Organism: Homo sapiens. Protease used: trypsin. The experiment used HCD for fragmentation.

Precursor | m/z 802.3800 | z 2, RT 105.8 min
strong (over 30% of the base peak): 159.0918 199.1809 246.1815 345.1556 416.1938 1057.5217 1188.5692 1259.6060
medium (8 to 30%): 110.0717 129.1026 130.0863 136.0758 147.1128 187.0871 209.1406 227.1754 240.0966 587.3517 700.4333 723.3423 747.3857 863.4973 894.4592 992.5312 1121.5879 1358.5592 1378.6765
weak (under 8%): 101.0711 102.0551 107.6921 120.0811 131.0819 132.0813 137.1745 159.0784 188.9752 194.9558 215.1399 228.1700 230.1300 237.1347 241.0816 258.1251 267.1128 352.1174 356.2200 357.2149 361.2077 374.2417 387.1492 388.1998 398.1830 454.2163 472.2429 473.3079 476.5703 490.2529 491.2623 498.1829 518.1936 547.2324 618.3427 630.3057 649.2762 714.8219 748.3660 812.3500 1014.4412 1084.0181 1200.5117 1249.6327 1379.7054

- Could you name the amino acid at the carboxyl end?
  That is lysine (K).

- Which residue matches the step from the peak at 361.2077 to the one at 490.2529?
  The residue matching the gap of 129.0452 is glutamate (E), residue mass 129.0426.

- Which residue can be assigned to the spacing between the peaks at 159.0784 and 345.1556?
  Peak-to-peak difference 186.0772; matches tryptophan (W), residue mass 186.0793.

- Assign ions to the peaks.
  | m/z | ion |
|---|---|
| 147.1128 | y1+ |
| 246.1815 | y2+ |
| 361.2077 | y3+ |
| 490.2529 | y4+ |
| 618.3427 | y5+ |
| 747.3857 | y6+ |
| 894.4592 | y7+ |
| 1057.5217 | y8+ |
| 1188.5692 | y9+ |
| 1259.6060 | y10+ |
| 630.3057 | y10++ |
| 723.3423 | y11++ |
| 159.0784 | b2+ |
| 345.1556 | b3+ |
| 416.1938 | b4+ |
| 547.2324 | b5+ |
| 1358.5592 | b11+ |
| 129.1026 | y1-H2O+ |
| 130.0863 | y1-NH3+ |
| 228.1700 | y2-H2O+ |
| 472.2429 | y4-H2O+ |
| 714.8219 | y11-NH3++ |
| 398.1830 | b4-H2O+ |
| 131.0819 | a2+ |
| 388.1998 | a4+ |
| 230.1300 | internal AW-CO |
| 258.1251 | internal AW |
| 102.0551 | Imm-E |
| 120.0811 | Imm-F |
| 136.0758 | Imm-Y |
| 159.0918 | Imm-W |

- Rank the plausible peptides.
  {"SAWAMYFEKEDVK": "secure"}

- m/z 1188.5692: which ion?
  Peak m/z 1188.5692 -> y9+: the last 9 residues (MYFEKEDVK), charge 1+.

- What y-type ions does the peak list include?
  y1, y2, y3, y4, y5, y6, y7, y8, y9, y10 and y11.

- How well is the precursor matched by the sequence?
  Computed m/z 802.3767, giving +4.1 ppm error.

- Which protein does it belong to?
  Large subunit GTPase 1 homolog (LSG1, Q9H089), residues 223 to 235.